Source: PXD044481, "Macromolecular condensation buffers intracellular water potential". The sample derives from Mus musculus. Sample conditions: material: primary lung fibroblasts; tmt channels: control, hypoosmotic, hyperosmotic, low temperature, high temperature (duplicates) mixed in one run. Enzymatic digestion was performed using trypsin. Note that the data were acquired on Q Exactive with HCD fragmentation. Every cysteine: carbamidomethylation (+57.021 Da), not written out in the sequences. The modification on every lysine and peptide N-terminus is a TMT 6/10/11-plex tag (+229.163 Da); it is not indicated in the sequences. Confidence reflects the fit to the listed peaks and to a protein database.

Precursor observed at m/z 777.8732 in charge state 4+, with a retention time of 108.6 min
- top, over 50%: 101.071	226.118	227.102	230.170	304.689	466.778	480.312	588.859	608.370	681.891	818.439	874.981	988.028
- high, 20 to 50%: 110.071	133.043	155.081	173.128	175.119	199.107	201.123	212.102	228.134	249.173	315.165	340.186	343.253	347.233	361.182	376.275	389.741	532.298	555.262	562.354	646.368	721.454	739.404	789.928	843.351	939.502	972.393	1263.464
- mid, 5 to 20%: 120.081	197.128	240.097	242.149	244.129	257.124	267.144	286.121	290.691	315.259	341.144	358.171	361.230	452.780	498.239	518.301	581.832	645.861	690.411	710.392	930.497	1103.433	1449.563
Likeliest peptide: IHQIGPGMVQQIQSVCMECQGHGER
Assignment confidence: very strong
PTMs: only the fixed ones; Molecular formula: C125[13C]4H211N40[15N]O40S4; Error: -2.8 ppm; Source protein: DnaJ homolog subfamily A member 1 (Dnaja1, P63037); Taxon: Mus musculus; Order not fixed by the main ion series: P6-G7, Q11-Q13, S14-V15, C19-Q20, G23-E24
Matched peaks: 101.071 = Q immonium; 110.071 = H immonium; 133.043 = C(cam) immonium; 175.119 = y1; 212.102 = internal GPG; 230.170 = tag ion; 286.121 = internal PGM; 304.689 = b3^2; 315.165 = internal QSV; 315.259 = a1; 343.253 = b1; 361.182 = y3; 361.230 = b4^2; 389.741 = b5^2; 466.778 = b7^2; 480.312 = b2; 498.239 = y4; 532.298 = b8^2; 555.262 = y5; 581.832 = b9^2; 608.370 = b3; 645.861 = b10^2; 721.454 = b4; 843.351 = y7; 972.393 = y8; 1103.433 = y9; 1263.464 = y10; 1449.563 = y12